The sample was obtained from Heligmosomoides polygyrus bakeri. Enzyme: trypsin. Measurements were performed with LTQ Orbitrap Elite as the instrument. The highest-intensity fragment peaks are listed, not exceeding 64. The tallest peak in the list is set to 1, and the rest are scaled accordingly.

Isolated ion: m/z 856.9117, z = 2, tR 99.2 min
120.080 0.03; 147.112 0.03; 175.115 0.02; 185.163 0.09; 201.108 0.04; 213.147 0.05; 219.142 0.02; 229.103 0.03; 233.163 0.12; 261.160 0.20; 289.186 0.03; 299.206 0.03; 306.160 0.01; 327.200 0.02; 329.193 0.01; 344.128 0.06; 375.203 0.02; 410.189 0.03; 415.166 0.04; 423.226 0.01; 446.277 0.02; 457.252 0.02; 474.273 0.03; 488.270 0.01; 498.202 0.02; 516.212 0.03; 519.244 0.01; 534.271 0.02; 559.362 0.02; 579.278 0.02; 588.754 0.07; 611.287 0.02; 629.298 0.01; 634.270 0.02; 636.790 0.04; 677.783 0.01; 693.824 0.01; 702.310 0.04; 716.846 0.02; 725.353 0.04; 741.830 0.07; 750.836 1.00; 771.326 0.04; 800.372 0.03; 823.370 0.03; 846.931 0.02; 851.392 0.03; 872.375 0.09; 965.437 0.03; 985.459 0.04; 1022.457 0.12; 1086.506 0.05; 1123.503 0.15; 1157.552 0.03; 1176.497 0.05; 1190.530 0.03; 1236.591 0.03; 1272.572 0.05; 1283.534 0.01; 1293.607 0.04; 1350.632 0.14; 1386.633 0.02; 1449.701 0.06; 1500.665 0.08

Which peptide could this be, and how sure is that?
LVPMDATITHDDDAAK (confidence 99%)

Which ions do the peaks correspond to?
750.836 y14²⁺, 872.375 y8, 185.163 a2, 1500.665 y14, 741.830 y14-H2O²⁺, 344.128 int. PMD, 1272.572 y12, 1086.506 y10, 771.326 y7, 702.310 y13²⁺, 415.166 int. PMDA, 636.790 y12²⁺, 985.459 y9, 1157.552 y11, 800.372 y15²⁺, 147.112 y1, 289.186 y3, 516.212 int. PMDAT, 634.270 y6, 579.278 y11²⁺, 629.298 int. PMDATI, 519.244 y5

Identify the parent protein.
Venom allergen/ancylostoma secreted protein-like 7 isoform 3 (G4XWX6), residues 111 to 126.